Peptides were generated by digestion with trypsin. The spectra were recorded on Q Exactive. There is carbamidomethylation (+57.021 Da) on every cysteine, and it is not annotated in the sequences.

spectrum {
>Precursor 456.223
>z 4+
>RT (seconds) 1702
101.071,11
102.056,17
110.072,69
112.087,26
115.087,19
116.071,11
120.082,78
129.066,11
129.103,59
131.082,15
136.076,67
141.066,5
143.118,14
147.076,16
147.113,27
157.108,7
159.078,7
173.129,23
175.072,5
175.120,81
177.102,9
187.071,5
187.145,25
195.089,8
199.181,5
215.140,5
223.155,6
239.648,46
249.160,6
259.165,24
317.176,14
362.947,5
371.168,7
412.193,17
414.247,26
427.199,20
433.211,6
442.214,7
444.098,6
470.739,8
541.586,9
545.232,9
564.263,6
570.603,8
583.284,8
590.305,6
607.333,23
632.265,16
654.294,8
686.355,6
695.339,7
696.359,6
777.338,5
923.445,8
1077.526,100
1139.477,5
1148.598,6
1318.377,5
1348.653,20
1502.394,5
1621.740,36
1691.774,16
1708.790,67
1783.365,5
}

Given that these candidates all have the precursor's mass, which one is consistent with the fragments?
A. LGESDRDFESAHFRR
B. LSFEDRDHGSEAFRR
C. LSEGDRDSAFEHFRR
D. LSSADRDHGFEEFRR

Candidate D, LSSADRDHGFEEFRR. Matching b and y ions: 3 for A, 4 for B, 4 for C and 8 for D.

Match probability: 99%
Ion assignments: {"imm(E)": 102.056, "imm(H)": 110.072, "imm(R-NH3)": 112.087, "imm(F)": 120.082, "internal SA-CO": 131.082, "internal SA-H2O": 141.066, "internal SS-CO": 147.076, "y1-H2O": 157.108, "internal SA": 159.078, "a2": 173.129, "internal SS": 175.072, "y1": 175.120, "internal AD": 187.071, "internal HG": 195.089, "y3++": 239.648, "y7++": 470.739, "y4-NH3": 590.305, "y4": 607.333, "y7-NH3": 923.445, "y8": 1077.526, "y10": 1348.653, "y13": 1621.740, "y14": 1708.790}